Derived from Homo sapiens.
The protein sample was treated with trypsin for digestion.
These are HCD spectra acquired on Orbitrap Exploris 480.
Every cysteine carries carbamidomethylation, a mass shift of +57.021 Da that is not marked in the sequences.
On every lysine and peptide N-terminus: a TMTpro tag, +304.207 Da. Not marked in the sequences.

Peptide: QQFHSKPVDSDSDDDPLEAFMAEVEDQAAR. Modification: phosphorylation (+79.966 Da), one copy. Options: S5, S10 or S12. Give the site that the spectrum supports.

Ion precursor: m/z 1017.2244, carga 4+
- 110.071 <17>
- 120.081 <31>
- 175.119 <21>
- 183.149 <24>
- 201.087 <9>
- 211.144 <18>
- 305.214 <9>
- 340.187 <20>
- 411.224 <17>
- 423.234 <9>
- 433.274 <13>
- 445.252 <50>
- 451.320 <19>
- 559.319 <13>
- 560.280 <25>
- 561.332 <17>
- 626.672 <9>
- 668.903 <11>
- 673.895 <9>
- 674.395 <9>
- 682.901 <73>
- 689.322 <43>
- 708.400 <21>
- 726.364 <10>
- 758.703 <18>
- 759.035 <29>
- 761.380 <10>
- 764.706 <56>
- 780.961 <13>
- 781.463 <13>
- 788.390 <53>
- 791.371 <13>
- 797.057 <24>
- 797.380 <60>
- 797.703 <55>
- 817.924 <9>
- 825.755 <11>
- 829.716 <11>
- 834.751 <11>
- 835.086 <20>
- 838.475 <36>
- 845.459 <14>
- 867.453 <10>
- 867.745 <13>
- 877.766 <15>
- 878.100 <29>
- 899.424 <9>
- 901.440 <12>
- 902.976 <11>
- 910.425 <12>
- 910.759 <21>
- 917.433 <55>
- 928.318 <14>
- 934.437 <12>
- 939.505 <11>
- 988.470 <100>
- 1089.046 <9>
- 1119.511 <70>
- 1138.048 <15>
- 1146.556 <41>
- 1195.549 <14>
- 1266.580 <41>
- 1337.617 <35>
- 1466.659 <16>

It is S12, and not S10, that fits b11^3 at 626.672 and b11^2 at 939.505. There is a fit between b9^3 at 559.319, b6^2 at 682.901 and b9^2 at 838.475 and S12, and none between b9^3 at 559.319, b6^2 at 682.901 and b9^2 at 838.475 and S5. The modification sits at S12, so the peptide is QQFHSKPVDSDS(ph)DDDPLEAFMAEVEDQAAR.

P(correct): 0.85
Next best: QQFHSKPVDS(ph)DSDDDPLEAFMAEVEDQAAR [0.15]
Annotated peaks for the first candidate:
y1 175.119
y4 445.252
y5 560.280
y6 689.322
y7 788.390
y8 917.433
y9 988.470
y10 1119.511
y11 1266.580
y12 1337.617
y13 1466.659
b1 433.274
b2 561.332
b3 708.400
b4 845.459
b4^2 423.234
b6^2 682.901
b8^2 780.961
b9^2 838.475
b9^3 559.319
b11^2 939.505
b11^3 626.672
b15^2 1195.549
b16^3 829.716
b18^3 910.425
y8-H2O 899.424
b6-H2O^2 673.895
b14-H3PO4^2 1089.046
b15-H3PO4^2 1146.556
int PL-CO 183.149
int EA 201.087
int PL 211.144
int PLE 340.187
int PLEA 411.224
Imm-H 110.071
Imm-F 120.081
tag ion 305.214
b6-H2O^2 iso1 674.395
b8^2 iso1 781.463
b18^3 iso1 910.759